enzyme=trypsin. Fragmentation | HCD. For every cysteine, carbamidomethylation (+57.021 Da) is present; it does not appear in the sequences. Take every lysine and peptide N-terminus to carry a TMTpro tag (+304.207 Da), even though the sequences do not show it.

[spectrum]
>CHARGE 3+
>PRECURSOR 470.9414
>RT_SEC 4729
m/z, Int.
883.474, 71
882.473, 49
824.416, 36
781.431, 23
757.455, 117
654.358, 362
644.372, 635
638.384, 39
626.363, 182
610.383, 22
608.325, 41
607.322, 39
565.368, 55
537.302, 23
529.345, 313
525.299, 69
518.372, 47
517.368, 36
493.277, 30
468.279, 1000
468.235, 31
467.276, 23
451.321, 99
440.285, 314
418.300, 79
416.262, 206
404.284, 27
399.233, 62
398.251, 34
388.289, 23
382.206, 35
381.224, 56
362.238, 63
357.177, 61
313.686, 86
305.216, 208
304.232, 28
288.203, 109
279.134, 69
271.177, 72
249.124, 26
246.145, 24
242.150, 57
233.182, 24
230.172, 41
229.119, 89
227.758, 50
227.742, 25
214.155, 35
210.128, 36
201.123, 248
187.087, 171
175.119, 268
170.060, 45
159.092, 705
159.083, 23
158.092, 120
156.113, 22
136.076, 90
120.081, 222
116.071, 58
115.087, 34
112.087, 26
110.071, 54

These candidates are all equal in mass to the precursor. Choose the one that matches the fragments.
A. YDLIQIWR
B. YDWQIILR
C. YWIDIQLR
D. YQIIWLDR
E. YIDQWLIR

Candidate C, YWIDIQLR. The counts of b and y ions that match are 2 for A, 3 for B, 9 for C, 2 for D and 3 for E.

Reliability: high
Peak annotations:
112.087 → immonium R-17
136.076 → immonium Y
158.092 → y1-17
159.092 → immonium W
175.119 → y1
201.123 → internal ID-28
214.155 → internal IQ-28
229.119 → internal ID
242.150 → internal IQ
271.177 → y2-17
288.203 → y2
305.216 → tag ion
313.686 → y5-18^2
357.177 → internal DIQ
398.251 → y3-18
399.233 → y3-17
416.262 → y3
440.285 → a1
468.279 → b1
529.345 → y4
626.363 → a2
644.372 → y5
654.358 → b2
757.455 → y6
882.473 → b4